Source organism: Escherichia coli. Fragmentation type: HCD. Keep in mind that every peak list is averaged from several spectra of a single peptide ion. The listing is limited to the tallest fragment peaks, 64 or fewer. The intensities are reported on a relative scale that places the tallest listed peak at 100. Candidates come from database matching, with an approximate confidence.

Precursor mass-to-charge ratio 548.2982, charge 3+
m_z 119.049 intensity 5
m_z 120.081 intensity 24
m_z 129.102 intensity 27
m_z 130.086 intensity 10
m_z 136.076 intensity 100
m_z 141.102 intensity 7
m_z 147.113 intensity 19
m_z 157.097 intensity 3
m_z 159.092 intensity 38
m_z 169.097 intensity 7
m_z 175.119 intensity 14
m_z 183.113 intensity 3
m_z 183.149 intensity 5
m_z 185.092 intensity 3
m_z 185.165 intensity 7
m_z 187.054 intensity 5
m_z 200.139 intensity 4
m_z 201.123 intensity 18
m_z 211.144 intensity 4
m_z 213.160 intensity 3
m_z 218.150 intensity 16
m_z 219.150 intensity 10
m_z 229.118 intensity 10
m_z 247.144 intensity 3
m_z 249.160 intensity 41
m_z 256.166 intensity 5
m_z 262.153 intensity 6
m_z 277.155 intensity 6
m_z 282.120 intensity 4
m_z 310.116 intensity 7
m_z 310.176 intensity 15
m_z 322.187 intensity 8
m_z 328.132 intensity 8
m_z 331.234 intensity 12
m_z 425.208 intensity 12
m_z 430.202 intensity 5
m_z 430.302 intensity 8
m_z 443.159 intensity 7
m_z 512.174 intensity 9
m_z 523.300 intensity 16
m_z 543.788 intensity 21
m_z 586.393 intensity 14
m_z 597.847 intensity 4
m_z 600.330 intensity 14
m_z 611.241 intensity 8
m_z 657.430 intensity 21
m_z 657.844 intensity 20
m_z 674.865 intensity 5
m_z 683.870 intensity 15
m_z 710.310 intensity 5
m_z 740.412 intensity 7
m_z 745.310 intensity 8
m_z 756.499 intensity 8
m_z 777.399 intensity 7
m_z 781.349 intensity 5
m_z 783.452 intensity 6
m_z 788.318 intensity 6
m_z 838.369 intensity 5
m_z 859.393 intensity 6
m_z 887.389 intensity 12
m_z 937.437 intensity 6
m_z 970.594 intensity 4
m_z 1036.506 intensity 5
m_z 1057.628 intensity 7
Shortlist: {"YLN[Deamidated]GHSDVVAGVVIAK": "99%"}
Molecular formula: C74H119N19O23; Theoretical neutral mass: 1641.8726 Da; Intensity explained: 56%; Cleavages seen: 13 of 15
Peak identities: 129.102 [y1-H2O], 130.086 [y1-NH3], 136.076 [imm(Y)], 147.113 [y1], 157.097 [internal-GV], 185.165 [internal-VI-CO], 200.139 [y2-H2O], 201.123 [y2-NH3], 213.160 [internal-VI], 218.150 [y2], 229.118 [internal-LN[Deamidated]], 249.160 [a2], 256.166 [internal-GVV], 277.155 [b2], 282.120 [internal-GHS], 310.116 [internal-N[Deamidated]GH], 331.234 [y3], 430.302 [y4], 586.393 [y6], 597.847 [y12^2+], 657.430 [y7], 674.865 [y14-H2O^2+], 683.870 [y14^2+], 740.412 [y15^2+], 756.499 [y8], 788.318 [b7], 859.393 [a8], 887.389 [b8], 970.594 [y10], 1057.628 [y11]